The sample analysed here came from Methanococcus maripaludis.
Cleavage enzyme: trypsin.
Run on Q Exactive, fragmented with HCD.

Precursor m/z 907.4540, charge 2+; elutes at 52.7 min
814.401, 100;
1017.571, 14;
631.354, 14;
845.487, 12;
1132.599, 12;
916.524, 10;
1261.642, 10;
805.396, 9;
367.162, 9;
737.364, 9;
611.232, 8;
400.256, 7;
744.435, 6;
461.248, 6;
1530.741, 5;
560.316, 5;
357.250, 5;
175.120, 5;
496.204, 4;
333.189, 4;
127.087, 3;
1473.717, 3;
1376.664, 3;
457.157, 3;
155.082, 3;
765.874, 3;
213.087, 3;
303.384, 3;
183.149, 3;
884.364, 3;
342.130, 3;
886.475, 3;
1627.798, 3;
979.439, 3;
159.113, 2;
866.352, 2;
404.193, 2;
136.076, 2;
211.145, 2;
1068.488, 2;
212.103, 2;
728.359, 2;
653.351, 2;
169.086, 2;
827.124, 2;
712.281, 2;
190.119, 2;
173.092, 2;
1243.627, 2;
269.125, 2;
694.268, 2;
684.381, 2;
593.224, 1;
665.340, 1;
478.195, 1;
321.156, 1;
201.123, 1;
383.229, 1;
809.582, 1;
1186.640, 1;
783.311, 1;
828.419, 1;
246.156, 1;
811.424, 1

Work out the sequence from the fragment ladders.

For precursor m/z 907.4540 and charge 2+: neutral mass 1812.893 Da.

y series, read from the C-terminus, beginning at water plus a proton (19.018):
y1 175.120: +156.102 = R
y2 246.156: +71.036 = A
y3 333.189: +87.033 = S
y4 461.248: +128.059 = Q
y5 560.316: +99.068 = V
y6 631.354: +71.038 = A
y7 744.435: +113.081 = L/I
y8 845.487: +101.052 = T
y9 916.524: +71.037 = A
y10 1017.571: +101.047 = T
y11 1132.599: +115.028 = D
y12 1261.642: +129.043 = E
y13 1376.664: +115.022 = D
y14 1473.717: +97.053 = P
y15 1530.741: +57.024 = G
y16 1627.798: +97.057 = P
From the last y ion to the whole peptide (MH+): 186.10 = tentatively S + V, order unknown

That gives {186.10}PGPDEDTATLAVQSAR; these steps do not settle the rest. Leu and Ile weigh the same, so both are written L.

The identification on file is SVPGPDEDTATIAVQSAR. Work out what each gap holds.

Gap 186.10 -> SV (186.100)
The whole peptide comes to 1812.885 Da, against 1812.893 measured.

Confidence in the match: 99%
Annotated peaks: 175.120 is y(1), 246.156 is y(2), 333.189 is y(3), 461.248 is y(4), 560.316 is y(5), 631.354 is y(6), 744.435 is y(7), 845.487 is y(8), 916.524 is y(9), 1017.571 is y(10), 1132.599 is y(11), 1261.642 is y(12), 1376.664 is y(13), 1473.717 is y(14), 737.364 is y(14)++, 1530.741 is y(15), 765.874 is y(15)++, 1627.798 is y(16), 814.401 is y(16)++, 1243.627 is y(12)-H2O, 728.359 is y(14)-H2O++, 805.396 is y(16)-H2O++, 159.113 is a(2), 127.087 is internal-PG-CO, 155.082 is internal-PG, 173.092 is internal-TA, 213.087 is internal-PD, 342.130 is internal-PDE, 367.162 is internal-PGPD, 457.157 is internal-PDED, 496.204 is internal-PGPDE, 611.232 is internal-PGPDED